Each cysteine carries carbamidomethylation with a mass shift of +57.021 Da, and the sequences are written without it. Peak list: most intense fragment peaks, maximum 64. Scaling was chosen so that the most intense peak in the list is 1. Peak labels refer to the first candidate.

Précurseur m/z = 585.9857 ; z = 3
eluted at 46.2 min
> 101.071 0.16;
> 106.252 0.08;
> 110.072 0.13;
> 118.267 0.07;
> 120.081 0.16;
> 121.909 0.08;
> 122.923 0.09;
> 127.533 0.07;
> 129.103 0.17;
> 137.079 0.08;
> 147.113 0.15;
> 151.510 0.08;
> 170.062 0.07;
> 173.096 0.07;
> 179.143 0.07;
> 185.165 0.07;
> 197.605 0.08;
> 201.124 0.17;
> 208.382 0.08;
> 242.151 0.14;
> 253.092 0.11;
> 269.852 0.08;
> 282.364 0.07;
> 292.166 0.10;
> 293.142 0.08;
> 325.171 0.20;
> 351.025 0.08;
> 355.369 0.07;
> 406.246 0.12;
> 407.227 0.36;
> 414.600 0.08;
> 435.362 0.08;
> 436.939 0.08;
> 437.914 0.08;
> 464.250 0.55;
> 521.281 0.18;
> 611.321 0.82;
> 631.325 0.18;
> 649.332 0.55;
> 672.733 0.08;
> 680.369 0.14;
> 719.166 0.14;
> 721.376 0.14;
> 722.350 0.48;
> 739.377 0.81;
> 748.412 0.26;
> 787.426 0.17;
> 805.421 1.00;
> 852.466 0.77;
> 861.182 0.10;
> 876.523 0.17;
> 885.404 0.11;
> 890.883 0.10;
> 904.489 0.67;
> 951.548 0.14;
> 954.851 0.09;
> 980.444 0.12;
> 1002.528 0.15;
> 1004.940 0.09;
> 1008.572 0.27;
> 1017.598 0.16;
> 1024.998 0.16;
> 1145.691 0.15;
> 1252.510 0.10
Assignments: 805.421 b7, 611.321 y5, 739.377 y6, 852.466 y7, 904.489 b8, 464.250 y4, 649.332 b5, 722.350 y6-17, 407.227 y3, 748.412 b6, 325.171 b5^2+, 631.325 b5-18, 521.281 b4, 129.103 y1-18, 120.081 Imm-F, 101.071 Imm-Q, 147.113 y1, 242.151 internal IQ, 110.072 Imm-H, 406.246 b3, 253.092 internal HD, 292.166 y2-18
Call: [Acetyl]-LLHDQVGVIQFGPYK
Assignment confidence: 99%
Close rivals: none found
Modifications: acetylation on the N-terminus
Theoretical neutral mass: 1754.9356 Da
Precursor mass error: -0.2 ppm
Protein: Coatomer subunit alpha (COPA, P53621)
Order taken from the database: L1-H3, P13-Y14

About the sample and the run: The sample analysed here came from Homo sapiens. For digestion, trypsin was used. Fragmentation mode: HCD.